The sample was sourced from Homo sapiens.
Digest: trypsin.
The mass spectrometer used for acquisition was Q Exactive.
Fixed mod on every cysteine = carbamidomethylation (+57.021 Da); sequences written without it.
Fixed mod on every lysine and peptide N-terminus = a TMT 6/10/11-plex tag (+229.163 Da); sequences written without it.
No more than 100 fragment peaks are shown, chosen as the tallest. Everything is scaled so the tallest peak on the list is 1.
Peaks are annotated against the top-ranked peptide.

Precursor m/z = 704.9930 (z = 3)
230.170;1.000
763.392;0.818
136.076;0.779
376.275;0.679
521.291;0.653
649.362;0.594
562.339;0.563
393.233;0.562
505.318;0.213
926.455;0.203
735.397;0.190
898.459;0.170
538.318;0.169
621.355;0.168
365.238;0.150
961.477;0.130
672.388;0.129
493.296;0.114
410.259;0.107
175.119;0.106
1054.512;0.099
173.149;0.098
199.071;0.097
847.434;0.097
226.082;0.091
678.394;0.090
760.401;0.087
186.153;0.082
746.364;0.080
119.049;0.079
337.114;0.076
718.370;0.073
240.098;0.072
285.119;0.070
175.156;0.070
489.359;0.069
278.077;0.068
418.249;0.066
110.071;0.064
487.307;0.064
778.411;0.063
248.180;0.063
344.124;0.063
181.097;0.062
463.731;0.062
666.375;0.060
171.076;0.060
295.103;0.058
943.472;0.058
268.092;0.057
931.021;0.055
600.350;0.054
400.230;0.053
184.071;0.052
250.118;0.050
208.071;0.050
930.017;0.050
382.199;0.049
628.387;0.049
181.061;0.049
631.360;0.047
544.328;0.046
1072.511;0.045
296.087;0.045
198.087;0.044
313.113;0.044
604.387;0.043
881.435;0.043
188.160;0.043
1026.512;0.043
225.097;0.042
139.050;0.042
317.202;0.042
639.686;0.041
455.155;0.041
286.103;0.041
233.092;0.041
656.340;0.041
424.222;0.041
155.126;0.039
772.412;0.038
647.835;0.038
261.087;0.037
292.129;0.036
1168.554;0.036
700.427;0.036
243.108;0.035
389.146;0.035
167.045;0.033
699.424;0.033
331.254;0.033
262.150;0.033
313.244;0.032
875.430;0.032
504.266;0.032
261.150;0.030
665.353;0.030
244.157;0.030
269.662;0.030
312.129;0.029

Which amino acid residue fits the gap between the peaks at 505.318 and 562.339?
The separation is 57.021, consistent with glycine (G) at residue mass 57.021.

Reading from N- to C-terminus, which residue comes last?
Lysine [K].

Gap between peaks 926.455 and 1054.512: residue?
The gap amounts to 128.057; the matching residue is glutamine (Q) at residue mass 128.059.

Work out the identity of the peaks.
[(376.275, "y1 +K"), (505.318, "y2 +E"), (562.339, "y3 +G"), (778.411, "y5 +ES"), (393.233, "b1 +Y"), (521.291, "b2 +Q"), (763.392, "b4 +QN"), (926.455, "b5 +Y"), (1054.512, "b6 +Q"), (1168.554, "b7 +N"), (487.307, "y2-H2O"), (244.157, "y2-H2O^2"), (544.328, "y3-H2O"), (631.360, "y4-H2O"), (760.401, "y5-H2O"), (847.434, "y6-H3PO4"), (424.222, "y6-H3PO4^2"), (961.477, "y7-H3PO4"), (504.266, "b2-NH3"), (746.364, "b4-NH3"), (365.238, "a1"), (493.296, "a2"), (621.355, "a3"), (735.397, "a4"), (898.459, "a5"), (1026.512, "a6"), (243.108, "internal QN"), (292.129, "internal YQ"), (136.076, "immonium Y"), (230.170, "tag ion")]

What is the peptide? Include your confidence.
  YQQNYQNS(ph)ESGEK (prob. 0.99)

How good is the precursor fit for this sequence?
The theoretical value, m/z 704.9928, yields a relative error of +0.2 ppm.

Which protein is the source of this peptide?
Y-box-binding protein 1 (YBX1, P67809), residues 158 to 170.

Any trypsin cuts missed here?
There are none.